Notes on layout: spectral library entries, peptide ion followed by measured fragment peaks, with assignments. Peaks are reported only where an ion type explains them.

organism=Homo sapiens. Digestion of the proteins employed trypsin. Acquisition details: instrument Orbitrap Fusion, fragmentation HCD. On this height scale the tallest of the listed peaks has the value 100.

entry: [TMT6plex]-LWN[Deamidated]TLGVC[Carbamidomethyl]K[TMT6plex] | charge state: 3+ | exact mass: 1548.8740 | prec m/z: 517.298
133.043;7 immonium C(cam)
230.170;19 intact tag
260.143;5 y2-NH3++
268.657;20 y2++
315.259;3 a1
318.191;3 y3++
343.254;9 b1
376.275;42 y1
529.333;7 b2
536.306;100 y2
635.376;10 y3
644.361;39 b3
692.396;39 y4
717.414;4 a4
727.397;16 b4-H2O
745.409;51 b4
805.474;3 y5
830.499;4 a5
840.479;2 b5-H2O
858.494;12 b5
897.508;2 b6-H2O
915.514;51 b6
1014.582;3 b7
Probability correct: 99%

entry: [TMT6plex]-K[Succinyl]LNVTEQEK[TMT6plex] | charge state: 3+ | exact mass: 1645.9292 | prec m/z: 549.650
101.071;4 immonium Q
102.055;4 immonium E
183.113;4 int(VT-H2O)
201.124;3 int(VT)
203.103;6 int(TE-CO)
213.087;3 int(TE-H2O)
228.134;11 int(LN)
230.170;20 intact tag
231.097;6 int(TE)
240.098;7 int(EQ-H2O)
244.158;3 y2-H2O++
258.108;3 int(EQ)
286.186;3 b2++
308.187;9 y3-H2O++
317.191;3 y3++
343.207;7 b3++
376.276;51 y1
392.742;7 b4++
430.286;4 a1
434.261;5 b5-H2O++
434.753;7 b5-NH3++
443.266;6 b5++
458.281;65 b1
487.307;7 y2-H2O
505.318;51 y2
543.372;4 a2
571.365;44 b2
615.367;4 y3-H2O
616.351;18 y3-NH3
633.377;47 y3
657.413;6 a3
685.409;100 b3
744.407;10 y4-H2O
756.483;11 a4
762.420;41 y4
784.478;25 b4
845.459;3 y5-H2O
863.468;35 y5
867.516;6 b5-H2O
885.526;9 b5
962.538;4 y6
1014.567;6 b6
Probability correct: 90%